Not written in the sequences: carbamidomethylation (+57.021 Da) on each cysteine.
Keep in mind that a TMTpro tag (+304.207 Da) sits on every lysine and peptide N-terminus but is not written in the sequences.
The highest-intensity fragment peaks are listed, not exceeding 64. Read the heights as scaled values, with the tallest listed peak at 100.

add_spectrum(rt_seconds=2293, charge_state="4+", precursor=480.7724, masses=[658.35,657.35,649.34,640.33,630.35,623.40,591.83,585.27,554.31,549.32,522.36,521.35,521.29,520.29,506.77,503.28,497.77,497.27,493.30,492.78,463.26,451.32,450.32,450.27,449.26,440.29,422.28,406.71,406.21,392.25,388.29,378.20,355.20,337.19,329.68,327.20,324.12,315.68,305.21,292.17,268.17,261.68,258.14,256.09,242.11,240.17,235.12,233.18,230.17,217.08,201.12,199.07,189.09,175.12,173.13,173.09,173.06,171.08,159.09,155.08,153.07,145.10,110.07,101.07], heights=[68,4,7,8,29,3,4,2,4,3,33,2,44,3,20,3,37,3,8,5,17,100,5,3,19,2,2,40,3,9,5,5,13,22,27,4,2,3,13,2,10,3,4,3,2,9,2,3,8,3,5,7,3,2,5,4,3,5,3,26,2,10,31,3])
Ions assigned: 110.07 -> imm. H, 145.10 -> internal TA-CO, 155.08 -> internal PG, 173.06 -> internal GD, 173.09 -> internal TA, 173.13 -> internal LS-CO, 189.09 -> internal DT-CO, 199.07 -> internal DT-H2O, 201.12 -> internal LS, 217.08 -> internal DT, 235.12 -> internal HP, 258.14 -> internal GLS, 261.68 -> y_2 2+, 268.17 -> internal PGL, 305.21 -> whole tag, 329.68 -> b_3 2+, 355.20 -> internal PGLS, 378.20 -> b_4 2+, 392.25 -> b_1, 406.71 -> b_5 2+, 451.32 -> y_1, 463.26 -> b_6 2+, 493.30 -> a_2, 497.77 -> b_7-H2O 2+, 503.28 -> b_2-H2O, 506.77 -> b_7 2+, 521.29 -> b_2, 522.36 -> y_2, 554.31 -> b_8-H2O 2+, 591.83 -> b_9 2+, 623.40 -> y_3, 630.35 -> a_3, 640.33 -> b_3-H2O, 649.34 -> b_10 2+, 658.35 -> b_3
Best candidate: SEHPGLSIGDTAK - 99%
Modified residues: only the fixed ones | Molecular formula: C71[13C]14H140N18[15N]4O27 | Error: -0.2 ppm | Matched intensity: 82% | Cleavages seen: 11 of 12 | Organism: Homo sapiens | Neutral mass: 1919.060 Da | Order taken from the database: I8-G9

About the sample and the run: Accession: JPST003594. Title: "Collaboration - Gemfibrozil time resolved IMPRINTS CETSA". The analysed material came from Homo sapiens. Experimental condition: strain: PC3; fraction: 8. The peptides come from proteins digested with trypsin. The fragmentation method was HCD, and the measurements were made on Q Exactive.